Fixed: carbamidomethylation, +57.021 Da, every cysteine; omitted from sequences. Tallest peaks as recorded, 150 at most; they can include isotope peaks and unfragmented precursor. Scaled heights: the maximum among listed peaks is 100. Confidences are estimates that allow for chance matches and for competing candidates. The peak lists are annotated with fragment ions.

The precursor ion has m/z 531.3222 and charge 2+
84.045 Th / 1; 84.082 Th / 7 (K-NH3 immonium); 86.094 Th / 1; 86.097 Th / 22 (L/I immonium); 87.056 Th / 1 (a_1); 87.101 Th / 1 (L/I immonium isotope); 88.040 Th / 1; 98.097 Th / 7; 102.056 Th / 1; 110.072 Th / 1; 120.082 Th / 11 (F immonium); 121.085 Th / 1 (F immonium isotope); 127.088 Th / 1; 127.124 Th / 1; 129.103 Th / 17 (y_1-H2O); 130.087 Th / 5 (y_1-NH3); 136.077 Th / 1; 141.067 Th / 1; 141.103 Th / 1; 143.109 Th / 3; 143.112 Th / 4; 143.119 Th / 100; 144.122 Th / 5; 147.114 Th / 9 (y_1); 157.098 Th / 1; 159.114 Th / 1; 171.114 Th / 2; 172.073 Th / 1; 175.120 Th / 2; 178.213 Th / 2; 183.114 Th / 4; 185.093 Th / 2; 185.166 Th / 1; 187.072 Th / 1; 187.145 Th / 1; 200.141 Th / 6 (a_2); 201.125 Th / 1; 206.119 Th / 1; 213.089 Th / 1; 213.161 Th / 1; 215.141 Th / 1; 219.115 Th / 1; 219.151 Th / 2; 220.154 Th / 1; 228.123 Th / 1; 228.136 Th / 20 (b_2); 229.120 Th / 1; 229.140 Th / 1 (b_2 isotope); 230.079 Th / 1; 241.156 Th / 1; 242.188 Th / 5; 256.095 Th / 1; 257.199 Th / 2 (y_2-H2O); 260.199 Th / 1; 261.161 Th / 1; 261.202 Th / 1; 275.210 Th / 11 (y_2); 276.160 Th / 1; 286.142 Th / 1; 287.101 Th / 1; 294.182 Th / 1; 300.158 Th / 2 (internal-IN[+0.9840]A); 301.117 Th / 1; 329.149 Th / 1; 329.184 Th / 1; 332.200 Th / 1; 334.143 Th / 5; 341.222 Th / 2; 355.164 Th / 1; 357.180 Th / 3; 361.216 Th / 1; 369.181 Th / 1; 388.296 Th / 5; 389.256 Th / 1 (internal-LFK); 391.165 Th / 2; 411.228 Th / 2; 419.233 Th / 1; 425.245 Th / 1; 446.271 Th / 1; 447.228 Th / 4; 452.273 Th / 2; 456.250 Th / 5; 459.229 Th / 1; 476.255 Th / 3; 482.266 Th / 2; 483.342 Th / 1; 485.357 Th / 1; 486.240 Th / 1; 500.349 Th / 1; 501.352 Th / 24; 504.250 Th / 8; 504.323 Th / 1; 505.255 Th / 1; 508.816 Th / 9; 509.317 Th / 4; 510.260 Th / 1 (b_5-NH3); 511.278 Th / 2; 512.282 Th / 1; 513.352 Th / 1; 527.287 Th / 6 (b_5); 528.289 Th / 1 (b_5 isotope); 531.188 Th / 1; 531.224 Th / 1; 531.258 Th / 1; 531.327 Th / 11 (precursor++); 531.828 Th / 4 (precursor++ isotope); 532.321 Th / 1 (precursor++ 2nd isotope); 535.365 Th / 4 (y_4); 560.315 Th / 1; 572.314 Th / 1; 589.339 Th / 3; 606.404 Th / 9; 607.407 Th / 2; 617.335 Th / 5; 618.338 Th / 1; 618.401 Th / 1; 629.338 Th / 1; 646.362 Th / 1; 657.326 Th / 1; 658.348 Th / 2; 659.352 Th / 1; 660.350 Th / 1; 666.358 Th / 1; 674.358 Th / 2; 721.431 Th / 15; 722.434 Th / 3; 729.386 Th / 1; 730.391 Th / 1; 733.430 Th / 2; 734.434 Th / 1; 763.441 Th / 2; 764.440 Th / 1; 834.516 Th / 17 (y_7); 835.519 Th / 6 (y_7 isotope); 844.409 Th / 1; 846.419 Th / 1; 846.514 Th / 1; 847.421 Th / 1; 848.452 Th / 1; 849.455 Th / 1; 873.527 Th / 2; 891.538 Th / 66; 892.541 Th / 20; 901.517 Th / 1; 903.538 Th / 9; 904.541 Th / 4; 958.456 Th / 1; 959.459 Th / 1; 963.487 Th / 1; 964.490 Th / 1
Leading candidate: NIN[+0.9840]ALLFKK [high]; else NIN[+0.9840]LALFKK [very low]
Precursor error: +1.7 ppm | Bonds covered: 4 of 8 | Neutral mass: 1060.630 Da | Order not fixed by the main ion series: N1-I2, N3-L5, L6-F7

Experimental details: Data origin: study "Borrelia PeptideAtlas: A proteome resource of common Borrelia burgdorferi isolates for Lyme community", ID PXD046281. organism=Borreliella burgdorferi.